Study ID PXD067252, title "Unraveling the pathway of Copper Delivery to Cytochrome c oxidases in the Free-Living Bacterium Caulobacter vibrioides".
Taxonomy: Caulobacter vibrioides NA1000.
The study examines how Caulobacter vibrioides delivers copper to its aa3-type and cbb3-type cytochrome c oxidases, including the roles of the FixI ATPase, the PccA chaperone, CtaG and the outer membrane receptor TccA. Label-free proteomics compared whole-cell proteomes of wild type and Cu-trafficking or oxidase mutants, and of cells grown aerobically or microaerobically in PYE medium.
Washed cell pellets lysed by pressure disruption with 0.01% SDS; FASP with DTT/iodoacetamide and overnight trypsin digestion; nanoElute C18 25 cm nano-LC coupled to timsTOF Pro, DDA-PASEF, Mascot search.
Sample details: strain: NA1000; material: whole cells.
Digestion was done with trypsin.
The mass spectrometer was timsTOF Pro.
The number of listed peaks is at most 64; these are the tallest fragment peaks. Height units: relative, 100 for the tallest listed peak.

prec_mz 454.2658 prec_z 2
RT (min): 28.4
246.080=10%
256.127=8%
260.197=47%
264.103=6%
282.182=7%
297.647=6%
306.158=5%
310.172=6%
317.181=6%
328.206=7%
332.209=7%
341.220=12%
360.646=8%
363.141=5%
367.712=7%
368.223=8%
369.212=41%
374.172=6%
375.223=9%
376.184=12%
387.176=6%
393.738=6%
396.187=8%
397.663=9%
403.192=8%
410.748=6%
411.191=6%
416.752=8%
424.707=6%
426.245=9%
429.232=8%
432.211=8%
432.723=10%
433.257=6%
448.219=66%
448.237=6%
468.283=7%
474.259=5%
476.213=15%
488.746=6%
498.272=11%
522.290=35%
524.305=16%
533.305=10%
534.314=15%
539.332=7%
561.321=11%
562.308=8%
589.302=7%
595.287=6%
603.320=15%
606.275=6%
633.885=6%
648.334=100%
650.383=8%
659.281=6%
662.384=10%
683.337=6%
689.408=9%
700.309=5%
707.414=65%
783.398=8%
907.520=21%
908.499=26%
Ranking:
- LGSKFDIK (confidence 0.98)
Modified residues: none; Chemical formula: C42H70N10O12; Monoisotopic mass: 906.5175 Da; Explained intensity: 34%
Fragment annotation:
260.197 → y(2)
317.181 → y(5)-NH3++
369.212 → y(6)++
375.223 → y(3)
376.184 → int. FDI
522.290 → y(4)
533.305 → b(5)
648.334 → b(6)
650.383 → y(5)
907.520 → parent